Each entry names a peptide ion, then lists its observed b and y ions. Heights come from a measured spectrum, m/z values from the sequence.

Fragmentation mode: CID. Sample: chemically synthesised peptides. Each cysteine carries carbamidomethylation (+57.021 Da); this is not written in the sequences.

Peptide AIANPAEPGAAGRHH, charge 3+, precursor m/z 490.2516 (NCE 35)
<peaks>
{642.81, 100} = y13++
{550.27, 72} = y11++
{607.29, 25} = y12++
{185.13, 12} = b2
{370.21, 11} = b4
{401.71, 8} = y8++
{467.26, 5} = b5
{256.17, 5} = b3
{501.75, 4} = y10++
{648.33, 3} = y6
{466.23, 3} = y9++
{353.18, 3} = y7++
{705.35, 2} = y7
{802.41, 2} = y8
{657.34, 2} = b14++
{667.34, 1} = b7
{156.08, 1} = y1
{506.26, 1} = y4
{538.30, 1} = b6
{449.24, 1} = y3
{699.36, 1} = y14++
{577.30, 1} = y5
{324.67, 1} = y6++
{225.12, 1} = y3++
{289.15, 1} = y5++
{931.45, 1} = y9
{892.45, 1} = b10
{293.14, 1} = y2
{764.39, 1} = b8
{821.42, 1} = b9
{1099.54, 1} = y11
{147.07, 1} = y2++
{963.49, 1} = b11
</peaks>

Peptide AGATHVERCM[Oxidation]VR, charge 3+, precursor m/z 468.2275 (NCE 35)
<peaks>
{551.77, 100} = y8++
{602.29, 63} = y9++
{637.81, 59} = y10++
{666.32, 53} = y11++
{666.32, 53} = b7
{438.21, 33} = b5
{483.24, 28} = y7++
{433.70, 24} = y6++
{369.18, 8} = y5++
{614.78, 8} = b11++
{411.71, 7} = b8++
{537.28, 6} = b6
{200.10, 6} = b3
{565.25, 6} = b10++
{581.25, 5} = y4
{301.15, 4} = b4
{421.22, 3} = y3
{175.12, 2} = y1
{491.73, 1} = b9++
{737.35, 1} = y5
{274.19, 1} = y2
{211.12, 1} = y3++
{822.42, 1} = b8
{333.66, 1} = b7++
{1129.49, 1} = b10
{219.61, 1} = b5++
{866.40, 1} = y6
</peaks>

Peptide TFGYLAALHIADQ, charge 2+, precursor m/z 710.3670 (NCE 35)
<peaks>
{838.44, 100} = y8
{1158.63, 89} = b11
{767.40, 69} = y7
{583.28, 64} = y5
{951.53, 62} = y9
{1171.61, 47} = y11
{1273.66, 43} = b12
{696.37, 39} = y6
{262.10, 29} = y2
{974.51, 27} = b9
{1087.59, 26} = b10
{637.33, 25} = b12++
{837.45, 24} = b8
{582.29, 22} = b5
{653.33, 18} = b6
{469.21, 13} = b4
{446.22, 12} = y4
{306.14, 12} = b3
{249.12, 11} = b2
{724.37, 9} = b7
{1114.59, 8} = y10
{333.14, 7} = y3
{579.82, 6} = b11++
{586.31, 5} = y11++
{487.76, 3} = b9++
{544.30, 3} = b10++
{476.27, 2} = y9++
{659.84, 2} = y12++
{557.80, 1} = y10++
{419.72, 1} = y8++
{1318.68, 1} = y12
{384.21, 1} = y7++
</peaks>

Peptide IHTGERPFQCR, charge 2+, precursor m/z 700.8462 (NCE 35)
<peaks>
{707.33, 100} = y5
{251.15, 76} = b2
{694.36, 49} = b6
{863.43, 45} = y6
{644.30, 43} = y10++
{575.77, 34} = y9++
{538.26, 31} = b5
{432.22, 30} = y6++
{1226.57, 20} = b10
{352.20, 18} = b3
{525.25, 15} = y8++
{1066.54, 15} = b9
{335.15, 12} = y2
{938.48, 10} = b8
{613.79, 9} = b10++
{463.21, 9} = y3
{610.28, 8} = y4
{1150.54, 7} = y9
{1049.49, 6} = y8
{533.78, 6} = b9++
{409.22, 4} = b4
{496.74, 2} = y7++
{347.69, 2} = b6++
{791.42, 1} = b7
{992.47, 1} = y7
{354.17, 1} = y5++
{1287.60, 1} = y10
</peaks>

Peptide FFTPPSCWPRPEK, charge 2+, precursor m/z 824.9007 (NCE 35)
<peaks>
{627.31, 100} = y10++
{677.83, 55} = y11++
{1253.61, 28} = y10
{1156.56, 12} = y9
{626.36, 12} = y5
{578.78, 9} = y9++
{396.19, 5} = b3
{812.44, 5} = y6
{1023.44, 4} = b8
{751.37, 4} = y12++
{751.85, 4} = b12++
{295.14, 4} = b2
{1354.66, 4} = y11
{1276.59, 3} = b10
{972.47, 3} = y7
{373.21, 3} = y3
{1059.50, 3} = y8
{530.26, 2} = y8++
{529.31, 1} = y4
{837.36, 1} = b7
{1502.69, 1} = b12
{687.33, 1} = b11++
{493.24, 1} = b4
{1120.49, 1} = b9
{590.30, 1} = b5
{276.16, 1} = y2
{486.74, 1} = y7++
{1373.65, 1} = b11
{1501.73, 1} = y12
</peaks>

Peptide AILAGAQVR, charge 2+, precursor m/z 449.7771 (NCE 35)
<peaks>
{530.30, 100} = y5
{357.72, 94} = y7++
{714.43, 88} = y7
{601.34, 67} = y6
{369.25, 64} = b4
{298.21, 41} = b3
{185.13, 40} = b2
{473.28, 15} = y4
{402.25, 13} = y3
{426.27, 11} = b5
{625.37, 10} = b7
{497.31, 9} = b6
{274.19, 9} = y2
{724.44, 9} = b8
{175.12, 6} = y1
{414.26, 2} = y8++
{301.17, 1} = y6++
{265.66, 1} = y5++
{237.15, 1} = y4++
</peaks>

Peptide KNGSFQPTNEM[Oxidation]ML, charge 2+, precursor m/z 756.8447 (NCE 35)
<peaks>
{851.36, 100} = y7
{979.42, 15} = y8
{653.26, 10} = y5
{662.33, 10} = b6
{1384.59, 6} = y12
{410.18, 5} = y3
{539.22, 3} = y4
{263.14, 3} = y2
{1126.49, 2} = y9
{534.27, 2} = b5
{387.20, 2} = b4
{552.26, 2} = b10++
{1270.54, 2} = y11
{1213.52, 1} = y10
{974.47, 1} = b9
{860.43, 1} = b8
{300.17, 1} = b3
{380.19, 1} = b7++
{1103.51, 1} = b10
{243.15, 1} = b2
{1250.55, 1} = b11
{1381.59, 1} = b12
{759.38, 1} = b7
</peaks>

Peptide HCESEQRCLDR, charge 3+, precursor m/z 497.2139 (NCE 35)
<peaks>
{676.79, 100} = y10++
{424.21, 52} = y6++
{596.77, 37} = y9++
{658.26, 30} = b10++
{488.74, 20} = y7++
{643.21, 18} = b5
{532.25, 14} = y8++
{175.12, 9} = y1
{298.10, 8} = b2
{464.19, 4} = b7++
{563.26, 4} = y4
{600.75, 4} = b9++
{514.17, 4} = b4
{427.14, 3} = b3
{403.23, 2} = y3
{386.14, 1} = b6++
{290.15, 1} = y2
{282.13, 1} = y4++
{214.07, 1} = b3++
{360.18, 1} = y5++
{847.42, 1} = y6
{771.27, 1} = b6
{719.36, 1} = y5
{202.12, 1} = y3++
{976.46, 1} = y7
{1063.49, 1} = y8
</peaks>

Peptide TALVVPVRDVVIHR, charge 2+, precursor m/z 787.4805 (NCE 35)
<peaks>
{623.40, 100} = y5
{951.56, 97} = b9
{1399.84, 73} = b13
{1262.78, 39} = b12
{738.43, 21} = y6
{1149.70, 17} = b11
{385.24, 17} = b4
{286.18, 16} = b3
{1090.65, 16} = y9
{545.83, 13} = y9++
{595.36, 10} = y10++
{836.54, 9} = b8
{700.42, 8} = b13++
{425.26, 7} = y3
{1050.63, 7} = b10
{644.90, 7} = y11++
{312.18, 6} = y2
{701.44, 6} = y12++
{736.96, 6} = y13++
{524.33, 6} = y4
{484.31, 5} = b5
{1189.72, 4} = y10
{581.37, 3} = b6
{1401.87, 3} = y12
{525.82, 2} = b10++
{680.43, 1} = b7
{497.30, 1} = y8++
{476.28, 1} = b9++
{894.53, 1} = y7
{575.35, 1} = b11++
{1288.78, 1} = y11
{418.77, 1} = b8++
{993.60, 1} = y8
</peaks>

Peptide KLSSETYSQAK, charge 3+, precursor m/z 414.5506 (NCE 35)
<peaks>
{433.24, 100} = y4
{596.30, 55} = y5
{323.67, 51} = b6++
{349.18, 47} = y6++
{545.29, 45} = b5
{405.21, 40} = b7++
{298.66, 36} = y5++
{548.27, 33} = b10++
{646.34, 32} = b6
{273.15, 18} = b5++
{697.35, 13} = y6
{329.22, 12} = b3
{448.72, 10} = b8++
{346.21, 9} = y3
{217.12, 7} = y4++
{218.15, 5} = y2
{809.40, 5} = b7
{147.11, 5} = y1
{557.27, 4} = y10++
{512.75, 3} = b9++
{242.19, 3} = b2
{500.73, 2} = y9++
{173.61, 2} = y3++
{208.63, 2} = b4++
{457.22, 1} = y8++
{416.25, 1} = b4
{896.44, 1} = b8
{413.70, 1} = y7++
</peaks>

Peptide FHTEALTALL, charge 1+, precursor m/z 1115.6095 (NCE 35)
<peaks>
{984.51, 100} = b9
{871.43, 52} = b8
{699.35, 12} = b6
{800.39, 10} = b7
{586.26, 3} = b5
{515.22, 1} = b4
{386.18, 1} = b3
{968.54, 1} = y9
{831.48, 1} = y8
{730.43, 1} = y7
{601.39, 1} = y6
{530.35, 1} = y5
</peaks>

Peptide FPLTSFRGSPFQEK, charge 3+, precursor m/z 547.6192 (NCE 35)
<peaks>
{698.86, 100} = y12++
{747.39, 47} = y13++
{747.87, 47} = b13++
{642.32, 26} = y11++
{591.80, 15} = y10++
{453.75, 7} = b8++
{245.13, 5} = b2
{648.34, 3} = y5
{358.21, 3} = b3
{497.26, 2} = b9++
{459.26, 2} = b4
{425.23, 1} = b7++
{683.35, 1} = b12++
{474.75, 1} = y8++
{792.39, 1} = y7
{324.67, 1} = y5++
{276.14, 1} = y4++
{276.16, 1} = y2
{993.52, 1} = b9
{735.37, 1} = y6
{849.46, 1} = b7
{948.49, 1} = y8
{619.32, 1} = b11++
{693.36, 1} = b6
{545.79, 1} = b10++
{546.29, 1} = b5
{1090.57, 1} = b10
{1182.59, 1} = y10
{396.70, 1} = y7++
{404.21, 1} = y3
{1095.56, 1} = y9
{368.19, 1} = y6++
{548.28, 1} = y9++
{906.48, 1} = b8
{1237.64, 1} = b11
</peaks>

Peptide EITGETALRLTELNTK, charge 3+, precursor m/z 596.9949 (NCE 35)
<peaks>
{773.93, 100} = y14++
{630.37, 92} = y11++
{723.40, 70} = y13++
{579.85, 63} = y10++
{631.29, 55} = b6
{544.33, 36} = y9++
{487.79, 35} = y8++
{705.38, 35} = y6
{604.33, 31} = y5
{694.89, 26} = y12++
{530.25, 23} = b5
{818.46, 22} = y7
{475.29, 20} = y4
{714.39, 13} = b13++
{243.13, 8} = b2
{657.85, 8} = b12++
{542.80, 7} = b10++
{771.41, 7} = b14++
{486.26, 7} = b9++
{353.19, 7} = y6++
{815.41, 6} = b8
{362.20, 6} = y3
{830.47, 5} = y15++
{409.73, 3} = y7++
{401.20, 3} = b4
{248.16, 2} = y2
{702.33, 2} = b7
{974.56, 2} = y8
{344.18, 1} = b3
{971.52, 1} = b9
{1084.60, 1} = b10
{238.15, 1} = y4++
{593.33, 1} = b11++
</peaks>

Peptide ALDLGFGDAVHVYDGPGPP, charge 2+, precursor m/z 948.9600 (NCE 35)
<peaks>
{814.39, 100} = b16++
{891.43, 71} = b18++
{1358.67, 42} = b13
{799.39, 42} = y16++
{801.38, 28} = y8
{1473.70, 26} = b14
{1684.80, 25} = b17
{1280.59, 24} = y13
{424.22, 23} = y5
{742.84, 20} = y15++
{938.44, 19} = y9
{860.41, 18} = b9
{367.20, 18} = y4
{1195.61, 17} = b12
{1108.54, 14} = y11
{1530.72, 14} = b15
{1096.54, 12} = b11
{539.25, 11} = y6
{789.38, 11} = b8
{702.31, 11} = y7
{1037.51, 8} = y10
{1484.68, 7} = y15
{737.35, 6} = b14++
{519.26, 6} = y10++
{674.35, 5} = b7
{959.48, 5} = b10
{617.33, 5} = b6
{300.16, 5} = b3
{765.86, 5} = b15++
{612.29, 4} = y12++
{714.33, 3} = y14++
{1223.57, 3} = y12
{548.77, 3} = b11++
{413.24, 3} = b4
{1427.66, 2} = y14
{469.72, 1} = y9++
{598.31, 1} = b12++
</peaks>